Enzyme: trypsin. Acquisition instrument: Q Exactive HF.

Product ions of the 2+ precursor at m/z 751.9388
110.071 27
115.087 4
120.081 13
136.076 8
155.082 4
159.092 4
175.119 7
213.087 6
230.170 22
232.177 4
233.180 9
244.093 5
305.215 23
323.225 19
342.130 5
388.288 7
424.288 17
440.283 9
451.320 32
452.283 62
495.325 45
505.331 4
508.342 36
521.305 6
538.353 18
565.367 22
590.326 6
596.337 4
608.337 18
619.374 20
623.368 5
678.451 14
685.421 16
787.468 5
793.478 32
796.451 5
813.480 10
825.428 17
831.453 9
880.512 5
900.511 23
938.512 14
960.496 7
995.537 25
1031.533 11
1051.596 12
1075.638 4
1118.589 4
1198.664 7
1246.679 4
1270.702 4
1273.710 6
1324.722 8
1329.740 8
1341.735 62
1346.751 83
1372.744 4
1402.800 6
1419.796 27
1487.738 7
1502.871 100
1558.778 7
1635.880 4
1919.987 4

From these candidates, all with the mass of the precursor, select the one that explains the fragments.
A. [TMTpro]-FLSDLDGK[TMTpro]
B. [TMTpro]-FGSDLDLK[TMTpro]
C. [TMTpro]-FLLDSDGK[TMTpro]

Answer: C
Matched fragment ions of the b and y series: 9 for A, 4 for B and 12 for C.

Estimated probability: 0.99
Fragment ions: imm F 120.08; tag ion 305.22; a1 424.29; y1 451.32; b1 452.28; y2 508.34; b2 565.37; y3 623.37; b3 678.45; b4 793.48; y5 825.43; b5 880.51; y6 938.51; b6 995.54; y7 1051.60; precursor 1502.87